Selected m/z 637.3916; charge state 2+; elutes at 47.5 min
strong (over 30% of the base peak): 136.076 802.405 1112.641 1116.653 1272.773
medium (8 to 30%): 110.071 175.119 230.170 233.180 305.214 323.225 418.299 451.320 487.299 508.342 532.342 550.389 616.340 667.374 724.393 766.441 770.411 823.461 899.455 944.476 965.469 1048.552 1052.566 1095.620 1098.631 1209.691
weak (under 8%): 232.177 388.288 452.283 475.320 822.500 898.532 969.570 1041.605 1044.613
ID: (+304.21)-AGSFVGK(+304.21) (90%)
Mods: a TMTpro tag on the N-terminus and a TMTpro tag on K7 | Formula: C46[13C]14H98N10[15N]4O15 | Theoretical neutral mass: 1272.7687 Da | Intensity explained: 13% | Backbone bonds with an ion: 4 of 6 | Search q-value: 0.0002 | Neutral mass: 1272.769 Da
Peaks accounted for: whole tag at 305.21 | y1 at 451.32 | y2 at 508.34 | b4 at 667.37 | b5 at 766.44 | b6 at 823.46 | y6 at 898.53

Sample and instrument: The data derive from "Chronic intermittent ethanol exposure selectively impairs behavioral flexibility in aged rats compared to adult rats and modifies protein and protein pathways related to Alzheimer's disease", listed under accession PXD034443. Sample: Rattus norvegicus. Conditions of this sample: material: hippocampus; time: aged (70 weeks old at start); tmt mix: ethanol gavage and water gavage rats; fraction: 14. Enzymatic digestion was performed using trypsin. The data come from Q Exactive HF.